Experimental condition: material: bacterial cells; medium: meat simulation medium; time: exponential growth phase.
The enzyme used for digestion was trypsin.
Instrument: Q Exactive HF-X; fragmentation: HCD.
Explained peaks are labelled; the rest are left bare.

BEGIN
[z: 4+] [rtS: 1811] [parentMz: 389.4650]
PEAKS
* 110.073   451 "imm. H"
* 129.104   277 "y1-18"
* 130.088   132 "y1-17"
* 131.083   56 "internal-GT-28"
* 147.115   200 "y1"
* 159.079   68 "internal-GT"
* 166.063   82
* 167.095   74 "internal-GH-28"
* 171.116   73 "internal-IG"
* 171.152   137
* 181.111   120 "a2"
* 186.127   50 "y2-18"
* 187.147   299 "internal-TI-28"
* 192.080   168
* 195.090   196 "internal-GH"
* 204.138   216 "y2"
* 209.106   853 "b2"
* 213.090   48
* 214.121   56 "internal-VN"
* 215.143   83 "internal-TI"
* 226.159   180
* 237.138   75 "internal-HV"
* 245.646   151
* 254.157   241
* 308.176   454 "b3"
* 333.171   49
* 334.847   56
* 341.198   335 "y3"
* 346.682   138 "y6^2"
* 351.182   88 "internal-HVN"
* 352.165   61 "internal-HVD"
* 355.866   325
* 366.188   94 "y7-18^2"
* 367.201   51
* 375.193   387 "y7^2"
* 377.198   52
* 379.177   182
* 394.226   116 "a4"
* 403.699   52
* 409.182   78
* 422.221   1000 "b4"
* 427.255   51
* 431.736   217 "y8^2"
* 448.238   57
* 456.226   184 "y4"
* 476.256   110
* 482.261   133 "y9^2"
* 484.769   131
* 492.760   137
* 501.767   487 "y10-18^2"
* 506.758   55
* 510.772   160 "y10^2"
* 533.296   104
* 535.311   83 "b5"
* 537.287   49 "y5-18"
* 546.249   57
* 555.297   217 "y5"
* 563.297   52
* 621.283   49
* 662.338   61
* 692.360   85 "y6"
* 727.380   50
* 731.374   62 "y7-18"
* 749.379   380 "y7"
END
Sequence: AHVNIGTIGHVDHGK
Chance of being right: 0.99
Molecular formula: C67H107N23O20
Monoisotopic mass: 1553.8063 Da
Mass error: +15.8 ppm
Matched intensity: 74%
Bond coverage: 13 of 14
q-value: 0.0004
Protein: Elongation factor Tu (tuf, A0A2R7ZTT3)
Position in protein: 11-25
Organism: Carnobacterium divergens
Observed mass: 1553.831 Da
Stretches of unproven order: A1-H2